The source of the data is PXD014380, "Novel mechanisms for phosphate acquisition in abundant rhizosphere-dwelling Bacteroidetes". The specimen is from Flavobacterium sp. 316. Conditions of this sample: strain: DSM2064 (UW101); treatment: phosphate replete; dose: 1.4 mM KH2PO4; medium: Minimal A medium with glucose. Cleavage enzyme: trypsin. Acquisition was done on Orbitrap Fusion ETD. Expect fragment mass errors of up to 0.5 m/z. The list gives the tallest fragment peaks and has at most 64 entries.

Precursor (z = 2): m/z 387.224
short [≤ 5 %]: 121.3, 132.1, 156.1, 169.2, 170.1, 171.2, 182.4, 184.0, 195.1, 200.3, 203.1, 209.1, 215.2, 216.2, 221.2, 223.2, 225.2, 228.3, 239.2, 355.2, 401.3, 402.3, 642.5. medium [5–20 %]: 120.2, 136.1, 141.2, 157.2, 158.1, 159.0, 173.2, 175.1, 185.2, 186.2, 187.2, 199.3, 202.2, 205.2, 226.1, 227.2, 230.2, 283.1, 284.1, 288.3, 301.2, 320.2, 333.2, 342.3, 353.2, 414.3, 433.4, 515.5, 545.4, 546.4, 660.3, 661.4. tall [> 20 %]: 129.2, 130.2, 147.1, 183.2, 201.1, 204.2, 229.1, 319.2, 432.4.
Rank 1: IDLIDGK (prob. 98%)
Explained intensity: 60%
Observed mass: 772.433 Da
Fragment annotation:
- y1 +K, 147.1
- y2 +G, 204.2
- y3 +D, 319.2
- y4 +I, 432.4
- y5 +L, 545.4
- y6 +D, 660.3
- b2 +ID, 229.1
- b3 +L, 342.3
- y1-H2O, 129.2
- y2-H2O, 186.2
- y3-H2O, 301.2
- y4-H2O, 414.3
- a2, 201.1
- y4 iso1, 433.4
- y5 iso1, 546.4
- y6 iso1, 661.4